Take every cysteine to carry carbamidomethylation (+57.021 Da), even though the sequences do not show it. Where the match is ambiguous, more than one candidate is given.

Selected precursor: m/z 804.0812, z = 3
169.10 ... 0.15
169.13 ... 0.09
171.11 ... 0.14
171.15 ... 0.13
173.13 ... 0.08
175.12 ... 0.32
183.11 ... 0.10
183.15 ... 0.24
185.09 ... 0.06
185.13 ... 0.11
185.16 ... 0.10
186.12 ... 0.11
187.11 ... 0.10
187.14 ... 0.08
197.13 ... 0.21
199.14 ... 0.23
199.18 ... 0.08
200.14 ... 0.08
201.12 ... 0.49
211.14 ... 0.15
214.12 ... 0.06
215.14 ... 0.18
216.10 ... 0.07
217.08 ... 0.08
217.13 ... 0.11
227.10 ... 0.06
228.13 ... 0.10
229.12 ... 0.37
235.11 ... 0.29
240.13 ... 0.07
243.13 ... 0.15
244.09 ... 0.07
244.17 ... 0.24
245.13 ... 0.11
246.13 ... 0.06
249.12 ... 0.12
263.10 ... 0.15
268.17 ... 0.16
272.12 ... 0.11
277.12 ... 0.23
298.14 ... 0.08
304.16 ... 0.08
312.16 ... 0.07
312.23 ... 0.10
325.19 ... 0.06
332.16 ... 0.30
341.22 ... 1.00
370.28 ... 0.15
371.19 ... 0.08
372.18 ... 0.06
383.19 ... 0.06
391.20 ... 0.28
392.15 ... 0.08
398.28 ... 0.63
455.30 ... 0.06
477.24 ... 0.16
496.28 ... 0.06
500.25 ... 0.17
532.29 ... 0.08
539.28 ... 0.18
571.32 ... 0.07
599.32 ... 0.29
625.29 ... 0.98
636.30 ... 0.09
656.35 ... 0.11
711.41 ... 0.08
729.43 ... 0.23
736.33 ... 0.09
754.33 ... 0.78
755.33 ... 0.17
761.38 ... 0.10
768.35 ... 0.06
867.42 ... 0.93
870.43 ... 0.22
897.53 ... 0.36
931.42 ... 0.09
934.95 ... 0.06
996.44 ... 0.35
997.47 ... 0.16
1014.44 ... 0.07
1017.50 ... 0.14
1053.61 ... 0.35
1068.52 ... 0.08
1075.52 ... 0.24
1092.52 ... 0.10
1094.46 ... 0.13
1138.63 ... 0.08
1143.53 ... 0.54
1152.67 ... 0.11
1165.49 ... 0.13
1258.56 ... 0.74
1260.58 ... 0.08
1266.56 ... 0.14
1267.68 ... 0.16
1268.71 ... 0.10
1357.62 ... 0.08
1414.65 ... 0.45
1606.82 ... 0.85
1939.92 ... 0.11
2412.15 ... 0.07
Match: KVAVPFSPAVGVDFELESFSER - 0.99
Mods: none
Chemical formula: C111H168N26O34
Theoretical neutral mass: 2409.2216 Da
Mass error: +0.1 ppm
Intensity explained: 47%
Bonds covered: 14 of 21
Organism: Mus musculus
Order not shown by the fragments: V2-V4, P5-S7, P8-A9, F14-E15, S18-F19
Marked peaks: y1+ (175.12); y2+ (304.16); y3+ (391.20); y5+ (625.29); y6+ (754.33); y7+ (867.42); y9+ (1143.53); y10+ (1258.56); y11+ (1357.62); y12+ (1414.65); y21+++ (761.38); b4+ (398.28); b7+ (729.43); b9+ (897.53); b11+ (1053.61); b12+ (1152.67); y6-H2O+ (736.33); b2-NH3+ (211.14); b7-H2O+ (711.41); a4+ (370.28); int(AVG) (228.13); int(AVP) (268.17); int(GVD) (272.12); int(PAVG) (325.19); int(PFS) (332.16); int(VGVD) (371.19); int(DFE) (392.15); int(LESF) (477.24); int(PFSPA) (500.25); int(PAVGVD) (539.28); int(PFSPAV) (599.32)

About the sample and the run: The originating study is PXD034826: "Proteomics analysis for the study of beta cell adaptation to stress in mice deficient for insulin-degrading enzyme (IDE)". In terms of species, the sample is from Mus musculus. Conditions of this sample: strain: NOD; material: pancreatic islets. Digestion was done with trypsin. The mass spectrometer was timsTOF. The software merged each recognised isotope cluster into one peak at charge 1.